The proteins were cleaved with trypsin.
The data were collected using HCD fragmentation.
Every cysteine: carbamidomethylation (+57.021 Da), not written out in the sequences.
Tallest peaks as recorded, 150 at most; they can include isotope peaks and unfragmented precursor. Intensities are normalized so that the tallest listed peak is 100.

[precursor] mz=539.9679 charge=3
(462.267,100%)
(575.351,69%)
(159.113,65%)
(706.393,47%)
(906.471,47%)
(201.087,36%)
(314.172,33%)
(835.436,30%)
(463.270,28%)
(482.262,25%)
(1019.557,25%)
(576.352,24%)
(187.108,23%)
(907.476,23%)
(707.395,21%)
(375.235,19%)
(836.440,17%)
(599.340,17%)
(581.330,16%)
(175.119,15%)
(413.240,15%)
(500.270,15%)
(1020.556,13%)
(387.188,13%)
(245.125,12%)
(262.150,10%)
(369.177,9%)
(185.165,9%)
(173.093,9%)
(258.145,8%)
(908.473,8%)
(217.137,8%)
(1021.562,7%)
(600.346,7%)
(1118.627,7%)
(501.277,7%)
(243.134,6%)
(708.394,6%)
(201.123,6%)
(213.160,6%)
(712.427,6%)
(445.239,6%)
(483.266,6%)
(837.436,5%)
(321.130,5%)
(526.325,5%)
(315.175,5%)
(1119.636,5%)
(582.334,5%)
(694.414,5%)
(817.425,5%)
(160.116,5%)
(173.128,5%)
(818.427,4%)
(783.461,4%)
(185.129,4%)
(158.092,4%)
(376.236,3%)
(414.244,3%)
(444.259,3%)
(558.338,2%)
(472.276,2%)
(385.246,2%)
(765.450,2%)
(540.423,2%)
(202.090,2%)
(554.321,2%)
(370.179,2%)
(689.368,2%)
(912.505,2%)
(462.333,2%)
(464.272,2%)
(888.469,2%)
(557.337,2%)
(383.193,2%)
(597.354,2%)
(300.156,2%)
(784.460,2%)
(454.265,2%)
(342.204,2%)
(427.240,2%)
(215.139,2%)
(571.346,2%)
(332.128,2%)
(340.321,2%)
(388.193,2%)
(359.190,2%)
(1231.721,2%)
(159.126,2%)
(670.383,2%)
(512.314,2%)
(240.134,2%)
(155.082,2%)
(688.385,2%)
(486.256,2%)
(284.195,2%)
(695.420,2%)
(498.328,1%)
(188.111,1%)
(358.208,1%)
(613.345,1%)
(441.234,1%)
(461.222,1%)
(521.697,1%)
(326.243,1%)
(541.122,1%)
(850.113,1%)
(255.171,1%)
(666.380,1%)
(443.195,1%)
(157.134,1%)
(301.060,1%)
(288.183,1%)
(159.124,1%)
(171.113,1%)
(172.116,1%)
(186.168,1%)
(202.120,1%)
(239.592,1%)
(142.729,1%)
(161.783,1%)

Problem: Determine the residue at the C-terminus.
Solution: Arginine (R).

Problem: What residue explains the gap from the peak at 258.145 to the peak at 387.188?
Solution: Taking the difference yields 129.043, in agreement with glutamate (E), residue mass 129.043.

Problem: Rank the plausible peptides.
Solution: SVAELVIAEMISLSR
Confidence in the match: very strong

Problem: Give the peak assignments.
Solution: 157.134 = int. IA-28; 158.092 = y_1-17; 159.113 = a_2; 160.116 = a_2 isotope; 171.113 = int. VA; 173.093 = int. AE-28; 173.128 = int. IS-28; 175.119 = y_1; 185.129 = int. IA; 185.165 = int. LV-28; 186.168 = int. LV-28 isotope; 187.108 = b_2; 188.111 = b_2 isotope; 201.087 = int. AE; 201.123 = int. IS; 202.090 = int. AE isotope; 213.160 = int. LV; 215.139 = int. EL-28; 240.134 = b_3-18; 243.134 = int. EL; 245.125 = y_2-17; 258.145 = b_3; 262.150 = y_2; 284.195 = int. VIA; 288.183 = y_5^2+; 300.156 = int. VAE; 314.172 = int. AEL; 315.175 = int. AEL isotope; 326.243 = int. LVI; 332.128 = int. AEM; 342.204 = int. ELV; 358.208 = y_3-17; 359.190 = a_4; 369.177 = b_4-18; 370.179 = b_4-18 isotope; 375.235 = y_3; 376.236 = y_3 isotope; 387.188 = b_4; 388.193 = b_4 isotope; 413.240 = int. VAEL; 414.244 = int. VAEL isotope; 444.259 = y_4-18; 445.239 = y_4-17; 462.267 = y_4; 463.270 = y_4 isotope; 464.272 = y_4 2nd isotope; 472.276 = a_5; 482.262 = b_5-18; 483.266 = b_5-18 isotope; 500.270 = b_5; 501.277 = b_5 isotope; 557.337 = y_5-18; 571.346 = a_6; 575.351 = y_5; 576.352 = y_5 isotope; 581.330 = b_6-18; 582.334 = b_6-18 isotope; 599.340 = b_6; 600.346 = b_6 isotope; 688.385 = y_6-18; 689.368 = y_6-17; 694.414 = b_7-18; 695.420 = b_7-18 isotope; 706.393 = y_6; 707.395 = y_6 isotope; 708.394 = y_6 2nd isotope; 712.427 = b_7; 765.450 = b_8-18; 783.461 = b_8; 784.460 = b_8 isotope; 817.425 = y_7-18; 818.427 = y_7-18 isotope; 835.436 = y_7; 836.440 = y_7 isotope; 837.436 = y_7 2nd isotope; 888.469 = y_8-18; 906.471 = y_8; 907.476 = y_8 isotope; 908.473 = y_8 2nd isotope; 912.505 = b_9; 1019.557 = y_9; 1020.556 = y_9 isotope; 1021.562 = y_9 2nd isotope; 1118.627 = y_10; 1119.636 = y_10 isotope; 1231.721 = y_11

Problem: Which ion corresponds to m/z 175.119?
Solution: The peak at m/z 175.119 comes from y_1, that is, the last residue (R), charge 1+.

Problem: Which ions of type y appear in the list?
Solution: y1, y2, y3, y4, y5, y6, y7, y8, y9, y10 and y11.